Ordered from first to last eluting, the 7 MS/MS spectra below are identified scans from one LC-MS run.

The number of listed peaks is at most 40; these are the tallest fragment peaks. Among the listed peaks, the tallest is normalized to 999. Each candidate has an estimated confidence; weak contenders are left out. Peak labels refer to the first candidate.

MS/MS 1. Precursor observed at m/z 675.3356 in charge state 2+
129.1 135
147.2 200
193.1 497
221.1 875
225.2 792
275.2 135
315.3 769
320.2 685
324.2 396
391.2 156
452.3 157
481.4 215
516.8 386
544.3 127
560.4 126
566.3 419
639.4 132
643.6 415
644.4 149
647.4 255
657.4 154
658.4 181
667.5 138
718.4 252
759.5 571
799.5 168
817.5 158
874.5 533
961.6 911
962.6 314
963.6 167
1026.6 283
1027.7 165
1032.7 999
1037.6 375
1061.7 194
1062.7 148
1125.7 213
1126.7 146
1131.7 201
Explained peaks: b2 = 225.2 | b3 = 324.2 | y8 = 1026.6 | y9 = 1125.7 | y1 = 147.2 | y6 = 799.5 | y8 13C = 1027.7 | b4 = 452.3 | y9 13C = 1126.7
Rank 1: SHVQVAYM[+15.9949]DRK (confidence 90%)
Modified residues: oxidation on M8; Explained intensity: 19%; Protein: cAMP-dependent protein kinase regulatory subunit (TGME49_242070, A0A125YLM6); Taxon: Toxoplasma gondii; Observed mass: 1348.657 Da

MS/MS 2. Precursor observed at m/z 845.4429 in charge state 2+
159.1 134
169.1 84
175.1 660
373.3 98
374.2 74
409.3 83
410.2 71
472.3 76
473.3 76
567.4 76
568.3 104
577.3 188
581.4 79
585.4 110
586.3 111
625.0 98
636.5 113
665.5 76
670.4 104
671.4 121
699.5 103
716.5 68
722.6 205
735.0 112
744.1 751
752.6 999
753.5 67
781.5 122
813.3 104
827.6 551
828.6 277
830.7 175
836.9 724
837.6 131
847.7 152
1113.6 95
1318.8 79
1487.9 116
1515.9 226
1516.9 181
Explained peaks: y15(2+) = 752.6 | precursor-H2O(2+) = 836.9 | y1 = 175.1 | b16 = 1515.9 | y5 = 577.3 | b16 13C = 1516.9 | a2 = 159.1 | a16 = 1487.9 | b7 = 586.3 | b7-H2O = 568.3 | y12(2+) = 625.0 | b12 = 1113.6 | b2-H2O = 169.1 | y3 = 409.3 | y11(2+) = 581.4 | y13-NH3 = 1318.8 | y6-NH3 = 716.5
Rank 1: SVPASSGGLNSRPAPHR (confidence 90%)
Modified residues: none; Explained intensity: 52%; Protein: Uncharacterized protein (TGME49_234270, S8GEH3); Taxon: Toxoplasma gondii; Observed mass: 1688.871 Da

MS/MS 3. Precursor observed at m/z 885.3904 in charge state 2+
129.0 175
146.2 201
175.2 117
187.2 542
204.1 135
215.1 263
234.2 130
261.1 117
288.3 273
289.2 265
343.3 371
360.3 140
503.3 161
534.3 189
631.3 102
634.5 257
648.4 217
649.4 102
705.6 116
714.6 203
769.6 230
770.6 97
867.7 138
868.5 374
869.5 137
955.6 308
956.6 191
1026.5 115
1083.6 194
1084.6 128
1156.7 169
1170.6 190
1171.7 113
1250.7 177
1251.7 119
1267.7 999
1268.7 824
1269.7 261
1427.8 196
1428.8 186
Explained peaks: y13 = 1267.7 | y13 13C = 1268.7 | a2 = 187.2 | y8 = 868.5 | b3 = 343.3 | y9 = 955.6 | b2 = 215.1 | y13(2+) = 634.5 | y15-H2O(2+) = 769.6 | y6 = 648.4 | y14(2+) = 714.6 | y14 = 1427.8 | y11 = 1083.6 | y9 13C = 956.6 | y12 = 1170.6 | y5 = 534.3 | y14 13C = 1428.8 | y13-NH3 = 1250.7 | b4 = 503.3 | y8 13C = 869.5 | y2 = 234.2 | y11 13C = 1084.6 | y13-NH3 13C = 1251.7 | y14-H2O(2+) = 705.6 | y10 = 1026.5 | y12 13C = 1171.7 | y6 13C = 649.4 | y6-NH3 = 631.3
Rank 1: TLQC[+57.0215]PSGASGYNGNESK (confidence 99%)
Modified residues: carbamidomethylation on C4; Explained intensity: 77%; Protein: Uncharacterized protein (TGME49_291880, S8EXB5); Taxon: Toxoplasma gondii; Observed mass: 1768.766 Da

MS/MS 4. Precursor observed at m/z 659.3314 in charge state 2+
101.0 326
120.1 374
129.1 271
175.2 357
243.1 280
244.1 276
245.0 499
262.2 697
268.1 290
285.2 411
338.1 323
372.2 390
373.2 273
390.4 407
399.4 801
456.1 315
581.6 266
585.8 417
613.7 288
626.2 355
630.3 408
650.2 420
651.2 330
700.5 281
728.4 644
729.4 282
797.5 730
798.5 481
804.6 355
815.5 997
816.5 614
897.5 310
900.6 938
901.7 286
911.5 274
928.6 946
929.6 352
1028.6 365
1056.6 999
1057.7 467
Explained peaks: b10 = 1056.6 | b8 = 815.5 | b9 = 928.6 | b8-H2O = 797.5 | y2 = 262.2 | b7 = 728.4 | b8 13C = 816.5 | b8-H2O 13C = 798.5 | b10 13C = 1057.7 | precursor-H2O(2+) = 650.2 | b11(2+) = 585.8 | b2 = 285.2 | y3 = 390.4 | imm. F = 120.1 | b9 13C = 929.6 | a1 = 101.0 | b2-NH3 = 268.1 | b7 13C = 729.4 | a7 = 700.5 | b9-NH3 = 911.5 | b6 = 581.6
Rank 1: QRPAAGFSLQNE (confidence 99%)
Modified residues: none; Explained intensity: 59%; Protein: RING-type domain-containing protein (TGME49_231930, S8GK70); Taxon: Toxoplasma gondii; Observed mass: 1316.648 Da

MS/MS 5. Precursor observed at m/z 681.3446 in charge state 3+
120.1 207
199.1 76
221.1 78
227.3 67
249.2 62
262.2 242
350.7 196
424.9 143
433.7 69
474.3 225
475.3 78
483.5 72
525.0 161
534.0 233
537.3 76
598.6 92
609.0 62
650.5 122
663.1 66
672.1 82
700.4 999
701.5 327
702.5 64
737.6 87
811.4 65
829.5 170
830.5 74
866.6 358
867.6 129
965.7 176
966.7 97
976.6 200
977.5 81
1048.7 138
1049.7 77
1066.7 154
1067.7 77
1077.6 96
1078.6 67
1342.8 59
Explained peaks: y6 = 700.4 | b8 = 866.6 | y6 13C = 701.5 | y2 = 262.2 | b10(2+) = 534.0 | y4 = 474.3 | imm. F = 120.1 | y8 = 976.6 | y6(2+) = 350.7 | b9 = 965.7 | y7 = 829.5 | b10-H2O(2+) = 525.0 | b10 = 1066.7 | b8-H2O(2+) = 424.9 | b10-H2O = 1048.7 | b8 13C = 867.6 | b6 = 650.5 | b9 13C = 966.7 | y9 = 1077.6 | b11-H2O(2+) = 598.6 | b7 = 737.6 | b12(2+) = 672.1 | y8 13C = 977.5 | y4 13C = 475.3 | b10 13C = 1067.7 | b10-H2O 13C = 1049.7 | b5 = 537.3 | y7 13C = 830.5 | b9(2+) = 483.5 | b8(2+) = 433.7 | y9 13C = 1078.6 | b12-H2O(2+) = 663.1 | y7-H2O = 811.4 | b12 = 1342.8
Rank 1: SPRPVLSEVTFEPEPDSR (confidence 99%)
Modified residues: none; Explained intensity: 93%; Protein: Uncharacterized protein (TGME49_222270, S8F848); Taxon: Toxoplasma gondii; Observed mass: 2041.012 Da

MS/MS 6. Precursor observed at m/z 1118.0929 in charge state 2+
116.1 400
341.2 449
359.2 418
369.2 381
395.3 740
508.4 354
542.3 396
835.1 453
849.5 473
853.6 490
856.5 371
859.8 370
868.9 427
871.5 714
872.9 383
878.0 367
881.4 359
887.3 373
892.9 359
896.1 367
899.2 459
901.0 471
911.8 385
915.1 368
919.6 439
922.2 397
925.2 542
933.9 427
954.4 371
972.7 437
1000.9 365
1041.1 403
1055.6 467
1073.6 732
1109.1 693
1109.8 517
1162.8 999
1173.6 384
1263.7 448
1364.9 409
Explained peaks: y10 = 1162.8 | y3 = 395.3 | b10 = 1073.6 | b8 = 871.5 | precursor-H2O(2+) = 1109.1 | y16(2+) = 925.2 | y7 = 849.5 | b10-H2O = 1055.6 | y11 = 1263.7 | b9 = 972.7 | y15(2+) = 868.9 | y12 = 1364.9 | b4-H2O = 369.2 | y4 = 508.4
Rank 1: ETGVIDKQTTPTDIDLIFTK (confidence 90%)
Modified residues: none; Explained intensity: 43%; Protein: P25-alpha family protein (TGME49_229930, A0A125YYS6); Taxon: Toxoplasma gondii; Observed mass: 2234.171 Da

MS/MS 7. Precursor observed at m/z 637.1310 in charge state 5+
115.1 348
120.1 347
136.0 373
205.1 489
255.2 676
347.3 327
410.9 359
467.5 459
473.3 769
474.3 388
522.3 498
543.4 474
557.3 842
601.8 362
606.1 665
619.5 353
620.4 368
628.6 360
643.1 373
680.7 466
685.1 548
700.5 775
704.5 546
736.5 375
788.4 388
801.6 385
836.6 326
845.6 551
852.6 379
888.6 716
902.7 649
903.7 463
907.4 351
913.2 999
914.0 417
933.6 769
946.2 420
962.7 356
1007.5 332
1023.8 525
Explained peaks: y23(3+) = 913.2 | y7 = 933.6 | y15(2+) = 902.7 | y17(2+) = 1023.8 | b6 = 543.4 | y24(3+) = 946.2 | imm. Y = 136.0 | a2 = 115.1 | imm. F = 120.1 | b4 = 347.3 | y6 = 836.6
Rank 1: AAGM[+15.9949]VPLRQPVEIDGALYHTLPTEFFHR (confidence 90%)
Modified residues: oxidation on M4; Explained intensity: 28%; Protein: Uncharacterized protein (TGME49_251590, S8GA80); Taxon: Toxoplasma gondii; Observed mass: 3180.619 Da

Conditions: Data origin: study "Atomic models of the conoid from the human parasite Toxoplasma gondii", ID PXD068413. This one is from Toxoplasma gondii. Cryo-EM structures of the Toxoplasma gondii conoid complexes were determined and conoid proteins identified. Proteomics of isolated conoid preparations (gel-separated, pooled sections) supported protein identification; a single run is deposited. Cleaved with trypsin. Acquisition was done on Orbitrap Eclipse. Fragment tolerance: 0.5 m/z.